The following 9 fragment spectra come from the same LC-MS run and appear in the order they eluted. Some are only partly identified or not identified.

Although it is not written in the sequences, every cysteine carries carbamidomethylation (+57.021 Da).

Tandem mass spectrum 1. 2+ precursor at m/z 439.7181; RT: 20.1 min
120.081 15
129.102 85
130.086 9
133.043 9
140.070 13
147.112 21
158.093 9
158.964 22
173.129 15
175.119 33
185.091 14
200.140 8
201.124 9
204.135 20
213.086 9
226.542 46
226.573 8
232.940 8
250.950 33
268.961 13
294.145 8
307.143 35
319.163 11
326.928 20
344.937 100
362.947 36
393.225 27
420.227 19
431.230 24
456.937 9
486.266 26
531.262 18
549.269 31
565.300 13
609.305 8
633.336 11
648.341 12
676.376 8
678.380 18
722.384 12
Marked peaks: 147.11 = y1 +K | 307.14 = y2 +C | 420.23 = y3 +L | 549.27 = y4 +E | 648.34 = y5 +V | 129.10 = y1-H2O | 130.09 = y1-NH3 | 531.26 = y4-H2O | 213.09 = b2-H2O | 133.04 = imm(C(cam))
Candidates, best first:
#1 ETVELCK (95%)
Mods: only the fixed ones
Molecular formula: C36H63N9O14S
Theoretical neutral mass: 877.4215 Da
Residues the ladder does not order: E1-T2

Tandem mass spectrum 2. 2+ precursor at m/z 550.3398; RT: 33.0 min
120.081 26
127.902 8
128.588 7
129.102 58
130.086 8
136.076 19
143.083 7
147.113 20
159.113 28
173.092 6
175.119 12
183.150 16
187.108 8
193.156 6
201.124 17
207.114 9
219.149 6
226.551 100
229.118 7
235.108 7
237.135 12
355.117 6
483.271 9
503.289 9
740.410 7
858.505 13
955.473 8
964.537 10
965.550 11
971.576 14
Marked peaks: -
Candidates, best first: not identified

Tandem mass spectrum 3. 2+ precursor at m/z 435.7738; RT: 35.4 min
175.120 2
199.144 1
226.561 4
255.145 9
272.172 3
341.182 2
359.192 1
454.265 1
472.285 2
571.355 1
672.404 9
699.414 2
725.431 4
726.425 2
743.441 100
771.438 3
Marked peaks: 175.12 = y1 +R | 571.36 = y5 | 672.40 = y6 +T | 199.14 = b2 +VV
Candidates, best first:
#1 VVTPVVTR (75%)

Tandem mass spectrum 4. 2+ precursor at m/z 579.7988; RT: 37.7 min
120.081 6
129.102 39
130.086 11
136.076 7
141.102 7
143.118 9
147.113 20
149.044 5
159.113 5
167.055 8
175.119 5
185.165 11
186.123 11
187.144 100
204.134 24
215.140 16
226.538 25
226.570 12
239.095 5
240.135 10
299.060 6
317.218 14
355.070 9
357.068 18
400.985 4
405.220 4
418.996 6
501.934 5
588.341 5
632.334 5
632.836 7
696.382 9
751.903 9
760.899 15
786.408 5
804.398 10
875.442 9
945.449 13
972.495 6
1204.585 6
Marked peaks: 175.12 = y1 +R | 804.40 = y7 | 875.44 = y8 +A | 972.50 = y9 +P | 159.11 = a2
Candidates, best first:
#1 SVPASGEVWAR (80%)

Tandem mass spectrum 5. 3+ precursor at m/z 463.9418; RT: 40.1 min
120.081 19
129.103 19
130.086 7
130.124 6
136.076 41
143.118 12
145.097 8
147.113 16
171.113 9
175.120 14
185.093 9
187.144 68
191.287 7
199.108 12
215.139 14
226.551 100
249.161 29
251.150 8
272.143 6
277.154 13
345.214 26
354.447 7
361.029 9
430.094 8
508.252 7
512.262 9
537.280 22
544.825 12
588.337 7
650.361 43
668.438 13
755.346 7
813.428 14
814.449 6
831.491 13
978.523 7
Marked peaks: 147.11 = y1 +K | 345.21 = y3 +PT | 668.44 = y6 +PLL | 544.83 = y10^2 | 588.34 = y11^2 +S | 215.14 = b2 +TL | 129.10 = y1-H2O | 130.09 = y1-NH3 | 187.14 = a2
Candidates, best first:
#1 TLSPVSHPLLPTK (90%)
Mods: none
Molecular formula: C64H108N16O18
Theoretical neutral mass: 1388.8028 Da
Residues the ladder does not order: T1-L2, P4-H7, P8-L10, P11-T12

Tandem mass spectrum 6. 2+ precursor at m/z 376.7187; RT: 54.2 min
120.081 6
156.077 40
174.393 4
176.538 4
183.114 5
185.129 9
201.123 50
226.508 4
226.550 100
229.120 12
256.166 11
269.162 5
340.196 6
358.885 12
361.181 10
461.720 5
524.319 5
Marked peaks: -
Candidates, best first: unidentified

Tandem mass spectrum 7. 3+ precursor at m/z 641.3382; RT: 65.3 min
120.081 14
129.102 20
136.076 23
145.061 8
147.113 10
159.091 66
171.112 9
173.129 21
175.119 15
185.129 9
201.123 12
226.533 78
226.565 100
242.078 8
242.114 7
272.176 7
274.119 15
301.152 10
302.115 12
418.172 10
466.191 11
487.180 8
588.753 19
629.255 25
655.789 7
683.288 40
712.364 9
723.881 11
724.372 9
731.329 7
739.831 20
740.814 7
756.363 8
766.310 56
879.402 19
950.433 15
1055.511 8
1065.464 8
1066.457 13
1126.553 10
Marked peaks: -
Candidates, best first: unassigned
Seems to contain ions of: GSDWLGDQDAIHYMCR/3 at m/z 641.94, with 145.06 = b2 | 175.12 = y1 | 466.19 = y3 | 629.26 = y4 | 766.31 = y5 | 879.40 = y6 | 950.43 = y7 | 1065.46 = y8

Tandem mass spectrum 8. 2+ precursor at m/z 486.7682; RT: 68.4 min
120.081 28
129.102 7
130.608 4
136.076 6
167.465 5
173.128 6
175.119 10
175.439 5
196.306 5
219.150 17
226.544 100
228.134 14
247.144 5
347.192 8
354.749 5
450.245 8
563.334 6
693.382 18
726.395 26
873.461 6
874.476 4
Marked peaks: 175.12 = y1 +R | 450.25 = y3 +FQ | 563.33 = y4 +L | 726.40 = y5 +Y | 873.46 = y6 +F | 247.14 = b2 +VF | 219.15 = a2 | 120.08 = imm(F) | 136.08 = imm(Y)
Candidates, best first:
#1 VFYLFQR (95%)
Mods: none
Molecular formula: C49H69N11O10
Theoretical neutral mass: 971.5229 Da
Residues the ladder does not order: F5-Q6

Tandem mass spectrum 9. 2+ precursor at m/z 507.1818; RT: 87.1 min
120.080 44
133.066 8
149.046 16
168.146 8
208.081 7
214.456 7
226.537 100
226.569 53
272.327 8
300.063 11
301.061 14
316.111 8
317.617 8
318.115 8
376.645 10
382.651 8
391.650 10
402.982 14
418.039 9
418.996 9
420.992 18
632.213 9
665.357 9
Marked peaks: -
Candidates, best first: not identified

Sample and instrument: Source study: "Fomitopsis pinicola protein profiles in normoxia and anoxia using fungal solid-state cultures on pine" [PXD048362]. Species of origin: Fomitopsis pinicola. For digestion, trypsin was used. Acquisition was done on Orbitrap Exploris 480.